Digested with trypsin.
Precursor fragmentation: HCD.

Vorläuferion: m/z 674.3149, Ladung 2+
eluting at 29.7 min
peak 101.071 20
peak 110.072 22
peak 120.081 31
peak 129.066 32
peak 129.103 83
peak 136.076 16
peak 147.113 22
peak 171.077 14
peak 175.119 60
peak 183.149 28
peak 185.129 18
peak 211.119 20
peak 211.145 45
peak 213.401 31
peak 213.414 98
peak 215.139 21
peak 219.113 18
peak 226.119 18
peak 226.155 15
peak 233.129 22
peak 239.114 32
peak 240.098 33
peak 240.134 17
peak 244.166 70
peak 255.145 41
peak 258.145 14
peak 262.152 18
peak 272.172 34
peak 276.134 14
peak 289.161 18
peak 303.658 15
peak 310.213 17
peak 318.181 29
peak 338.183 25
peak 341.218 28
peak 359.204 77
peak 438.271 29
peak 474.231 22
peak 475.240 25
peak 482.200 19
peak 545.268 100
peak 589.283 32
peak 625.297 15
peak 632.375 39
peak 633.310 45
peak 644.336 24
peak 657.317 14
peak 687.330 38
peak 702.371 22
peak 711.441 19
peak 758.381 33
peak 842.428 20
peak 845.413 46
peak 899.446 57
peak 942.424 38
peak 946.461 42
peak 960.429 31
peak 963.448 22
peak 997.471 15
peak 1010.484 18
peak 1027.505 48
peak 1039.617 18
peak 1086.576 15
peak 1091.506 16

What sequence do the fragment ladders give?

The precursor at m/z 674.3149 with charge 2+ has a neutral mass of 1346.615 Da.

y ladder, read from the C-terminal end, beginning with water plus a proton (19.018):
y1 175.119: +156.101 = R
y2 289.161: +114.042 = N
y3 475.240: +186.079 = W
y4 589.283: +114.043 = N
y5 702.371: +113.088 = L/I
y? 963.448: +261.077 = a gap that fits C(+57.02) + T, or M(+15.99) + N (order open)
y? 1091.506: +128.058 = Q
Step from the last y ion to MH+: 256.12 = possibly Q + Q

So far the sequence reads [256.12 Da]Q[261.077 Da]LNWNR, with masses in place of the unread parts. L is written for L/I.

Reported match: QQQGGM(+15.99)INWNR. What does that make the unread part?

QQ accounts for the 256.12 gap (calc. 256.117).
GGM(+15.99) accounts for the 261.077 gap (calc. 261.078).
Calculated mass 1346.615 Da; observed 1346.615 Da.

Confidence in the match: 99%
Identified fragments: y1 at 175.119, y8-CH4SO at 899.446, y9-CH4SO at 1027.505, b2-NH3 at 240.098, b2-H2O at 239.114, y4 at 589.283, y3 at 475.240, y8 at 963.448, y5 at 702.371, a1 at 101.071, y7-CH4SO at 842.428, b5-NH3 at 482.200, y2 at 289.161, y9 at 1091.506